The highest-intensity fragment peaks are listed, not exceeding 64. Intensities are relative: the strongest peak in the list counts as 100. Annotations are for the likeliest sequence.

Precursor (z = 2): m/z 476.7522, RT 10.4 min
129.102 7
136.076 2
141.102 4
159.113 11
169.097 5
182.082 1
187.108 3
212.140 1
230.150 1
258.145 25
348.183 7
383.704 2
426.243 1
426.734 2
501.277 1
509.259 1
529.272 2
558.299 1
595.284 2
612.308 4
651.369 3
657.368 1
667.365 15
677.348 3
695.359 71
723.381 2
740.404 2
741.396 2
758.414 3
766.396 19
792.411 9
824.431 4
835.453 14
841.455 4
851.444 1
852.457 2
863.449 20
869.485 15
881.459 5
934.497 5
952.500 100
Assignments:
766.396	y(8)
383.704	y(8)++
187.108	b(2)
258.145	b(3)
501.277	b(5)
558.299	b(6)
695.359	b(7)
348.183	b(7)++
792.411	b(8)
863.449	b(9)
169.097	b(2)-H2O
677.348	b(7)-H2O
159.113	a(2)
230.150	a(3)
667.365	a(7)
835.453	a(9)
952.500	precursor
Proposed peptides: {"SVASRGHPAA": 0.99}
Modified residues: none
Molecular formula: C39H65N15O13
Matched intensity: 80%
Bond coverage: 7 of 9
Taxon: Homo sapiens
Measured neutral mass: 951.490 Da

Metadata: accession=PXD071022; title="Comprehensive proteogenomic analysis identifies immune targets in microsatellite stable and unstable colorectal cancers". Material from Homo sapiens was analysed. Recorded for this sample: material: primary tumor tissue (colon); clinical group: colorectal adenocarcinoma; extract: HLA class I peptides (W6/32 immunoprecipitation). Digestion: none; peptides measured without protease treatment. The instrument used was Orbitrap Ascend.